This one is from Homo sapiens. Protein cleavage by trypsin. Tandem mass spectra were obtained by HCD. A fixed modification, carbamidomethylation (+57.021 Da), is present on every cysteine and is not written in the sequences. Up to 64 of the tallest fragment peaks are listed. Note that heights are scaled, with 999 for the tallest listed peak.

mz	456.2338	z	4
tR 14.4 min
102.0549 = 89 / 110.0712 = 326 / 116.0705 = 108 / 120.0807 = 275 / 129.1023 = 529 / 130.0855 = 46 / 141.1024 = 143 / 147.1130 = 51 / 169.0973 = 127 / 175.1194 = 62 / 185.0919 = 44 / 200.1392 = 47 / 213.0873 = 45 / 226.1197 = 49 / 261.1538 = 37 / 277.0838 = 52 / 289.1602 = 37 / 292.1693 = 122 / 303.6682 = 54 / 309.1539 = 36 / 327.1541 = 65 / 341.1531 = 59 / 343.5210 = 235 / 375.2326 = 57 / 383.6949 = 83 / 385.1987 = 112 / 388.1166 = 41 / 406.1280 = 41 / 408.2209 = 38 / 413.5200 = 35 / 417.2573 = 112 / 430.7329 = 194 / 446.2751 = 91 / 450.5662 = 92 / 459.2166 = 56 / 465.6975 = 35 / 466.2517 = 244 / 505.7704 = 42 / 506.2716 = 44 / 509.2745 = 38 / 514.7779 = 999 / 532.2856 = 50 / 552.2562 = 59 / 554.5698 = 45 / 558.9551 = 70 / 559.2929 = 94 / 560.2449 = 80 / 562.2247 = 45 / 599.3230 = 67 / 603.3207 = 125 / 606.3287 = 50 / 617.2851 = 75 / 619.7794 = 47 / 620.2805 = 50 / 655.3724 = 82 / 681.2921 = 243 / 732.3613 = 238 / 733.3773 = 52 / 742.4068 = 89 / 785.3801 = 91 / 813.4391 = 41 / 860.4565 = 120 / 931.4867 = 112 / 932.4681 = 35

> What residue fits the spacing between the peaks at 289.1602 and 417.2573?
Spacing 128.0971 -> lysine (K), residue mass 128.0950.

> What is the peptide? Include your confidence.
FKEM[Oxidation]ELPAKEADKNR, 99%

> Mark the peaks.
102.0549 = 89 [immonium E] / 110.0712 = 326 [unknown] / 116.0705 = 108 [unknown] / 120.0807 = 275 [immonium F] / 129.1023 = 529 [unknown] / 130.0855 = 46 [unknown] / 141.1024 = 143 [int. PA-CO] / 147.1130 = 51 [unknown] / 169.0973 = 127 [int. PA] / 175.1194 = 62 [y1] / 185.0919 = 44 [unknown] / 200.1392 = 47 [int. AK] / 213.0873 = 45 [unknown] / 226.1197 = 49 [unknown] / 261.1538 = 37 [unknown] / 277.0838 = 52 [int. EM[Oxidation]] / 289.1602 = 37 [y2] / 292.1693 = 122 [unknown] / 303.6682 = 54 [unknown] / 309.1539 = 36 [unknown] / 327.1541 = 65 [unknown] / 341.1531 = 59 [b5++] / 343.5210 = 235 [y9+++] / 375.2326 = 57 [unknown] / 383.6949 = 83 [unknown] / 385.1987 = 112 [unknown] / 388.1166 = 41 [int. EM[Oxidation]E-H2O] / 406.1280 = 41 [int. EM[Oxidation]E] / 408.2209 = 38 [unknown] / 413.5200 = 35 [unknown] / 417.2573 = 112 [y3] / 430.7329 = 194 [y7++] / 446.2751 = 91 [unknown] / 450.5662 = 92 [unknown] / 459.2166 = 56 [unknown] / 465.6975 = 35 [unknown] / 466.2517 = 244 [y8++] / 505.7704 = 42 [y9-H2O++] / 506.2716 = 44 [y9-NH3++] / 509.2745 = 38 [unknown] / 514.7779 = 999 [y9++] / 532.2856 = 50 [y4] / 552.2562 = 59 [b4] / 554.5698 = 45 [unknown] / 558.9551 = 70 [y14+++] / 559.2929 = 94 [y14+++ M+1] / 560.2449 = 80 [unknown] / 562.2247 = 45 [unknown] / 599.3230 = 67 [unknown] / 603.3207 = 125 [y5] / 606.3287 = 50 [unknown] / 617.2851 = 75 [unknown] / 619.7794 = 47 [unknown] / 620.2805 = 50 [unknown] / 655.3724 = 82 [unknown] / 681.2921 = 243 [b5] / 732.3613 = 238 [y6] / 733.3773 = 52 [unknown] / 742.4068 = 89 [unknown] / 785.3801 = 91 [unknown] / 813.4391 = 41 [unknown] / 860.4565 = 120 [y7] / 931.4867 = 112 [y8] / 932.4681 = 35 [unknown]

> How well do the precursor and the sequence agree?
That is an error of -1.6 ppm, since the calculated m/z is 456.2345.

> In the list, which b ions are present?
b4 and b5.

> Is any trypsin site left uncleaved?
The chain stayed uncut after K2, K9 and K13, which makes 3.

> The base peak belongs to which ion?
Ion y9++ is the peak at m/z 514.7779: the last 9 residues (PAKEADKNR), charge 2+.